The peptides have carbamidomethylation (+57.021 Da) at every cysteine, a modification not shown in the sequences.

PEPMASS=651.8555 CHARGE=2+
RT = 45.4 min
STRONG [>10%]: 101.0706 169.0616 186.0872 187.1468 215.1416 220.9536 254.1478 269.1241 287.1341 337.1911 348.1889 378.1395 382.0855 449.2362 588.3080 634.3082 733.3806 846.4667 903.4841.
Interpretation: GQTLGLVGQTGSGK (0.99)
Error: +1.9 ppm
Intensity explained: 77%
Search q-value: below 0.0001
Source protein: ABC transporter, ATP-binding/permease protein (SP_1840, A0A0H2URH6)
Location: 361-374
Species: Streptococcus pneumoniae
Neutral mass: 1301.696 Da
Labelled peaks: 101.07 -> immonium Q | 169.06 -> b2-NH3 | 186.09 -> b2 | 269.12 -> b3-H2O | 287.13 -> b3 | 348.19 -> y4 | 449.24 -> y5 | 634.31 -> y7 | 733.38 -> y8 | 846.47 -> y9 | 903.48 -> y10

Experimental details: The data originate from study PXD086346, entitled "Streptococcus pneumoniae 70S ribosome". The specimen is from Streptococcus pneumoniae TIGR4. The enzyme used for digestion was trypsin. These spectra were measured on Q Exactive HF.